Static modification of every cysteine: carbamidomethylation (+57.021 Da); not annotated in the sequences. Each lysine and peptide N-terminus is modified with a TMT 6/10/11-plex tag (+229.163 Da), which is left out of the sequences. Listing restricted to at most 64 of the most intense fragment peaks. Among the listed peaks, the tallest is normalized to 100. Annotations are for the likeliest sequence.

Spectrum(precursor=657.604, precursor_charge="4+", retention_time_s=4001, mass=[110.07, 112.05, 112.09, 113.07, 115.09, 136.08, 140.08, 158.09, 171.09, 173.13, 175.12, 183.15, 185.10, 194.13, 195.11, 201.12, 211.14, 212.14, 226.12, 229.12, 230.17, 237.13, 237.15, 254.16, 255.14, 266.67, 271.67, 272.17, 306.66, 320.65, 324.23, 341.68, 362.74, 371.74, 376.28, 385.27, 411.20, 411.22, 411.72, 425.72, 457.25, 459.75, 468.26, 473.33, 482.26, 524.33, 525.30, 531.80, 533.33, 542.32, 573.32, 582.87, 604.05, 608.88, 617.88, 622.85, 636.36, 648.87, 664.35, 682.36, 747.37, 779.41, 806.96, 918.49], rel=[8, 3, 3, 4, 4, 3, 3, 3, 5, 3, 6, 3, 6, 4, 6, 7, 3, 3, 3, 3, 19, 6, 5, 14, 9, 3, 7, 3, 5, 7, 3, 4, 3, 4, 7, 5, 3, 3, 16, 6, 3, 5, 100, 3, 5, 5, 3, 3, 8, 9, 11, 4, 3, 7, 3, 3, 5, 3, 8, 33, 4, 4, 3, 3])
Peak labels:
| m/z | ion |
|---|---|
| 175.12 | y1 |
| 272.17 | y2 |
| 457.25 | y4 |
| 682.36 | y6 |
| 341.68 | y6²⁺ |
| 468.26 | y8²⁺ |
| 237.15 | b2²⁺ |
| 320.65 | b3²⁺ |
| 425.72 | b5²⁺ |
| 482.26 | b6²⁺ |
| 531.80 | b7²⁺ |
| 158.09 | y1-NH3 |
| 254.16 | y2-H2O |
| 255.14 | y2-NH3 |
| 411.22 | y7-NH3²⁺ |
| 918.49 | y8-NH3 |
| 459.75 | y8-NH3²⁺ |
| 542.32 | b3-H3PO4 |
| 271.67 | b3-H3PO4²⁺ |
| 533.33 | b8-H3PO4²⁺ |
| 573.32 | b8-H2O²⁺ |
| 582.87 | b9-H3PO4²⁺ |
| 622.85 | b9-H2O²⁺ |
| 173.13 | int(VT-CO) |
| 183.15 | int(PL-CO) |
| 201.12 | int(VT) |
| 211.14 | int(PL) |
| 226.12 | int(PQ) |
| 229.12 | int(VE) |
| 324.23 | int(PLL) |
| 411.20 | int(PQGQ) |
| 664.35 | int(PRPQGQ) |
| 112.09 | R-NH3 immonium |
| 230.17 | whole tag |
Candidate peptides:
1) SRS[Phospho]PLLVTVVESDPRPQGQPR (95%)
PTMs: phosphorylation on S3 | Bonds covered: 10 of 20 | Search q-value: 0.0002 | Taxon: Homo sapiens

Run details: Biological source: Homo sapiens. Proteins were cut into peptides with trypsin. The measurements were made on Q Exactive.